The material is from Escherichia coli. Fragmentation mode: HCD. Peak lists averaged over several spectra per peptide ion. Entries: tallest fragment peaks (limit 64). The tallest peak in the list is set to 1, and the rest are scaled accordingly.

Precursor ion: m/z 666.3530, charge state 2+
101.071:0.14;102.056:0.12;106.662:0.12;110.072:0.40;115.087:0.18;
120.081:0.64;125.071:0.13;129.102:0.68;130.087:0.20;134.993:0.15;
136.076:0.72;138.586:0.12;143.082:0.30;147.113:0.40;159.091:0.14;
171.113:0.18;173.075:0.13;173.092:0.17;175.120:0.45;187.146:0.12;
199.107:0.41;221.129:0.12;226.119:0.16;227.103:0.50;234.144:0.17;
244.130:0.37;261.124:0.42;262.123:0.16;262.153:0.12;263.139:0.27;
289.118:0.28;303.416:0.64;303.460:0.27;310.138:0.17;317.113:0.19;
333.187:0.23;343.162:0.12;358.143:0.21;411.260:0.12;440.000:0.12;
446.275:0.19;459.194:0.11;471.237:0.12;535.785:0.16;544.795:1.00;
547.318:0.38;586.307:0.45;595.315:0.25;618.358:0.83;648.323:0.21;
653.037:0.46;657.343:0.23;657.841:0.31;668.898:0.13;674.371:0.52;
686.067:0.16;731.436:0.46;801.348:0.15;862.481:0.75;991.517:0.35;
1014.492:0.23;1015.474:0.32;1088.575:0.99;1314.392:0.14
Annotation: 175.120 y1 +R, 262.153 y2 +S, 333.187 y3 +A, 446.275 y4 +L, 547.318 y5 +T, 618.358 y6 +A, 731.436 y7 +L, 862.481 y8 +M, 991.517 y9 +E, 1088.575 y10 +P, 544.795 y10^2, 595.315 y11^2 +T, 143.082 b2 +AA, 244.130 b3 +T, 535.785 y10-H2O^2, 586.307 y11-H2O^2, 125.071 b2-H2O, 226.119 b3-H2O, 115.087 a2, 657.343 precursor-H2O^2, 657.841 precursor-NH3^2, 171.113 int TP-CO, 173.092 int AT, 199.107 int TP, 227.103 int PE, 358.143 int PEM, 459.194 int TPEM, 102.056 immonium E
Potential peptides: {"AATPEMLATLASR": "high"}
Modified residues: none; Molecular formula: C56H98N16O19S; Monoisotopic mass: 1330.6915 Da; Matched intensity: 51%; Stretches of unproven order: none